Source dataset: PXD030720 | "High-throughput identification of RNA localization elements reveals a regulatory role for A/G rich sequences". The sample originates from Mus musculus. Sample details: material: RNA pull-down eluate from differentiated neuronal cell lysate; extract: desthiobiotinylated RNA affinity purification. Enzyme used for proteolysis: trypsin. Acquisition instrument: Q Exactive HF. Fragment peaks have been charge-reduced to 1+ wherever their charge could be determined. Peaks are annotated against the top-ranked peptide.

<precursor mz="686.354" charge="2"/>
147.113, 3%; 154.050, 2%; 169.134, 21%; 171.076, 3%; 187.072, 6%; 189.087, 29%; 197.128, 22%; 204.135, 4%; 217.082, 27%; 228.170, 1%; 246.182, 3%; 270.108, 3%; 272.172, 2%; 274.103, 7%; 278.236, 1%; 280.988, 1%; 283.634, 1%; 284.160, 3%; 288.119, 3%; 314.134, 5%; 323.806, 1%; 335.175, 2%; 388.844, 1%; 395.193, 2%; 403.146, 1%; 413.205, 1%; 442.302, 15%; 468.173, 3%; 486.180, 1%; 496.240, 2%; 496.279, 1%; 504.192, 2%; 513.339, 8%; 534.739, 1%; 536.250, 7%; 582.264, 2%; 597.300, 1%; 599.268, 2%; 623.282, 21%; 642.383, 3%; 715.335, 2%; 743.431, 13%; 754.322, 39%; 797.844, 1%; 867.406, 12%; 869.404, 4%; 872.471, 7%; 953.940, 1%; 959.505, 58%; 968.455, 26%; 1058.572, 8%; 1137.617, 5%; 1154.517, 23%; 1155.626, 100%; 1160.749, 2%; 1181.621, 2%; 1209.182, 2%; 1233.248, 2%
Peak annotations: 147.113 is y1 +K | 246.182 is y2 +V | 442.302 is y4 +PV | 513.339 is y5 +A | 642.383 is y6 +E | 743.431 is y7 +T | 872.471 is y8 +E | 959.505 is y9 +S | 1058.572 is y10 +V | 1155.626 is y11 +P | 217.082 is b2 +SE | 314.134 is b3 +P | 413.205 is b4 +V | 228.170 is y2-H2O | 1137.617 is y11-H2O | 395.193 is b4-H2O | 189.087 is a2 | 169.134 is int(PV-CO) | 197.128 is int(PV) | 284.160 is int(PVS)
Possible peptides:
1. SEPVSETEAPVVK | very high, 99%
Elemental formula: C59H98N14O23 | Share of listed intensity explained: 63% | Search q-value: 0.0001 | Species: Mus musculus | Neutral mass: 1370.693 Da | Residues whose order the peaks leave open: S1-E2, P10-V11